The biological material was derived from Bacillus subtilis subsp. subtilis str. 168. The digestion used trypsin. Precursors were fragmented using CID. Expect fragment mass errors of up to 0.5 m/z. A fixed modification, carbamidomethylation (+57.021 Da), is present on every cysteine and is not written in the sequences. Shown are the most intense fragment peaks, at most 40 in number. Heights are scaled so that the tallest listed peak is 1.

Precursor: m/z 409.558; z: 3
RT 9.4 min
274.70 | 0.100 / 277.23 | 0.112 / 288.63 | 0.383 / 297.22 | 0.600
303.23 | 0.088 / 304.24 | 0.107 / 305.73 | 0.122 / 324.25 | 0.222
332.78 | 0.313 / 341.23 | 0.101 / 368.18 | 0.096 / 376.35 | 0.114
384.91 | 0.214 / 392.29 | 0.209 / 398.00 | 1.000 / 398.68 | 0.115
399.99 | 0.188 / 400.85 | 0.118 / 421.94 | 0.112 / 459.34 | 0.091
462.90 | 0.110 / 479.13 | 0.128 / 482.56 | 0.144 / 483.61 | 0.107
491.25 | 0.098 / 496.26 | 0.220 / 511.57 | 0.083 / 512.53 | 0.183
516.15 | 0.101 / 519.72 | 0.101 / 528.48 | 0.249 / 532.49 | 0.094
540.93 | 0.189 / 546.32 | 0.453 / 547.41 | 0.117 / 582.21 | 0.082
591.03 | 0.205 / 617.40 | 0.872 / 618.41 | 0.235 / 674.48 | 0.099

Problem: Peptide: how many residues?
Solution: Length: 12 residues.

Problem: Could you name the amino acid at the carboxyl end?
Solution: That is lysine (K).

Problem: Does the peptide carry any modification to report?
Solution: Modifications to report: none.

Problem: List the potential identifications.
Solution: GNRGPQASNVVK - near certain, 99%

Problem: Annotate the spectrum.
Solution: [(305.73, "b6^2+"), (341.23, "b7^2+"), (368.18, "b4-NH3"), (421.94, "y8^2+"), (459.34, "y4"), (491.25, "b10^2+"), (528.48, "y10^2+"), (540.93, "b11^2+"), (546.32, "y5"), (547.41, "y5 iso1"), (617.40, "y6"), (618.41, "y6 iso1")]

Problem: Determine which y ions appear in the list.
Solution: y4, y5, y6, y8 and y10.

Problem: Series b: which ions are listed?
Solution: b6, b7, b10 and b11.

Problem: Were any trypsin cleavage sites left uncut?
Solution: No cut occurred after R3, so the count is 1.

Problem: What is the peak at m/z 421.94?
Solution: The signal at m/z 421.94 corresponds to y8^2+, namely the last 8 residues (PQASNVVK), charge 2+.